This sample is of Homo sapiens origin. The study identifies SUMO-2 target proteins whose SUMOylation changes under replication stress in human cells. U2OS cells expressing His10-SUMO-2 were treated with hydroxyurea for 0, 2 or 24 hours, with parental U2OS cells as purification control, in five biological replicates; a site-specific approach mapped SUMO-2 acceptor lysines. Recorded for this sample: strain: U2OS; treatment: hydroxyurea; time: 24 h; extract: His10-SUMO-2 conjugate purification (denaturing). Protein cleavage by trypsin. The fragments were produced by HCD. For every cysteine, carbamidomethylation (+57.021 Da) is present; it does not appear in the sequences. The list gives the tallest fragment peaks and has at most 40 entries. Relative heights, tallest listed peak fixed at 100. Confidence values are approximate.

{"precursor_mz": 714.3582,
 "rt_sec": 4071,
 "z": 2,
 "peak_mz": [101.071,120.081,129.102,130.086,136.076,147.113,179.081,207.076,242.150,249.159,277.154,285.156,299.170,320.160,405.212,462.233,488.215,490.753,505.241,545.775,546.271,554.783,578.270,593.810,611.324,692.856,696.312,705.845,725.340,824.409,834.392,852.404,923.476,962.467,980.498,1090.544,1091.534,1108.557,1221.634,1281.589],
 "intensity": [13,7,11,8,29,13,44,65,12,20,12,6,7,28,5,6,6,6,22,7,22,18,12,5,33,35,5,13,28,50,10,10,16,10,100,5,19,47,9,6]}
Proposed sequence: (+43.01)-YLQGVVFRCDK
Certainty: near certain
Competing matches: none in contention
Calculated monoisotopic mass: 1426.7027 Da
Share of listed intensity explained: 84%
Bonds covered: 8 of 10
Protein: Zinc finger protein 462 (ZNF462, Q96JM2)
Location: 2294-2304
Organism: Homo sapiens
Precursor neutral mass: 1426.702 Da
Marked peaks:
immonium Q 101.07
immonium F 120.08
y1-H2O 129.10
y1-NH3 130.09
immonium Y 136.08
y1 147.11
a1 179.08
b1 207.08
int(LQ) 242.15
int(QGV) 285.16
int(LQG) 299.17
b2 320.16
b4-NH3 488.22
y8++ 490.75
b4 505.24
y9-H2O++ 545.78
y9-NH3++ 546.27
y9++ 554.78
y4 578.27
y10++ 611.32
p-NH3++ 705.85
y5 725.34
y6 824.41
y7 923.48
y8 980.50
y9-H2O 1090.54
y9-NH3 1091.53
y9 1108.56
y10 1221.63